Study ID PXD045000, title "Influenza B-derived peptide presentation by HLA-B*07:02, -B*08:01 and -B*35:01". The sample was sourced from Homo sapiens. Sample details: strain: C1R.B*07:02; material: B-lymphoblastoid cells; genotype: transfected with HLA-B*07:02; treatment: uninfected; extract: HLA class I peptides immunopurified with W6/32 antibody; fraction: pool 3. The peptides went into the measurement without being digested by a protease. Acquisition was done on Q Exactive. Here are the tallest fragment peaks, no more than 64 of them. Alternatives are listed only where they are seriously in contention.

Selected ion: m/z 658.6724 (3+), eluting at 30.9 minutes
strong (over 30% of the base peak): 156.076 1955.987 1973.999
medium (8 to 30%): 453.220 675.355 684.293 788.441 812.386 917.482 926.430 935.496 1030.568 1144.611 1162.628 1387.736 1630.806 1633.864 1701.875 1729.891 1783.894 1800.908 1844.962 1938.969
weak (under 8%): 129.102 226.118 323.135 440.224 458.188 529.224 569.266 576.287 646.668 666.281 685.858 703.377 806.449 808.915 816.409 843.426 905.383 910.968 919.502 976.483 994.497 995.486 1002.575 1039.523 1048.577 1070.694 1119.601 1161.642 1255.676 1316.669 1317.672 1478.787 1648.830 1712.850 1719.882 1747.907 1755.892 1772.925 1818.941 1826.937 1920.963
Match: EPNPRVIELNKDENVAH [0.99]
Calculated mass: 1972.9967 Da | Error: -0.6 ppm | Intensity explained: 61% | Backbone bonds with an ion: 12 of 16 | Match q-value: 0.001 | Neutral mass: 1972.995 Da | Residues the ladder does not order: P2-N3, P4-I7
Ion assignments: 156.076: y1 +H | 440.224: y4 +NVA | 569.266: y5 +E | 684.293: y6 +D | 812.386: y7 +K | 926.430: y8 +N | 1039.523: y9 +L | 1633.864: y14 | 1844.962: y16 +PN | 806.449: b7 | 935.496: b8 +E | 1048.577: b9 +L | 1162.628: b10 +N | 703.377: b12++ +KD | 1648.830: b14 +EN | 1747.907: b15 +V | 1818.941: b16 +A | 666.281: y6-H2O | 808.915: y14-NH3++ | 1826.937: y16-H2O | 323.135: b3-H2O | 576.287: b5-H2O | 675.355: b6-H2O | 788.441: b7-H2O | 917.482: b8-H2O | 1030.568: b9-H2O | 1144.611: b10-H2O | 1387.736: b12-H2O | 1630.806: b14-H2O | 816.409: b14-NH3++ | 1729.891: b15-H2O | 1800.908: b16-H2O | 1973.999: precursor | 458.188: int DENV